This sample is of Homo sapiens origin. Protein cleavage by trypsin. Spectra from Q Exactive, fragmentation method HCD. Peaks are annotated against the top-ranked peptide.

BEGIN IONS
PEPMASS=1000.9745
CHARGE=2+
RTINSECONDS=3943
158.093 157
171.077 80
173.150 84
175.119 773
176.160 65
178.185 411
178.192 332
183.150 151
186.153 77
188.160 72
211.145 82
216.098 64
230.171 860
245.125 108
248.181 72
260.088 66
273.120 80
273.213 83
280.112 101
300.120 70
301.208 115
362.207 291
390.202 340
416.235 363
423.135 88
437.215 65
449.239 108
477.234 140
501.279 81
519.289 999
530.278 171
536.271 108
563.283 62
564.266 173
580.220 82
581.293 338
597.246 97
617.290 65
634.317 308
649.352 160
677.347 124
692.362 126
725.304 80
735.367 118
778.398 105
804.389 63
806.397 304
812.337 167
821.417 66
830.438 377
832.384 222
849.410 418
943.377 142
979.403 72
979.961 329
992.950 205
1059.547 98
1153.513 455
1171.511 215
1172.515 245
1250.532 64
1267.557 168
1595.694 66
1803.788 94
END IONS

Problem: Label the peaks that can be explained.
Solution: 175.119 -> y1, 519.289 -> y5, 634.317 -> y6, 830.438 -> y8, 301.208 -> b1, 416.235 -> b2, 530.278 -> b3, 677.347 -> b4, 806.397 -> b5, 1171.511 -> b8, 158.093 -> y1-17, 245.125 -> y2-17, 501.279 -> y5-18, 617.290 -> y6-17, 273.213 -> a1, 649.352 -> a4, 778.398 -> a5, 260.088 -> internal DGS, 300.120 -> internal SDP, 230.171 -> cleaved tag, 1172.515 -> b8 13C

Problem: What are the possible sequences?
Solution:
1. [TMT6plex]-ADNFEYSDPVDGSISR (0.99)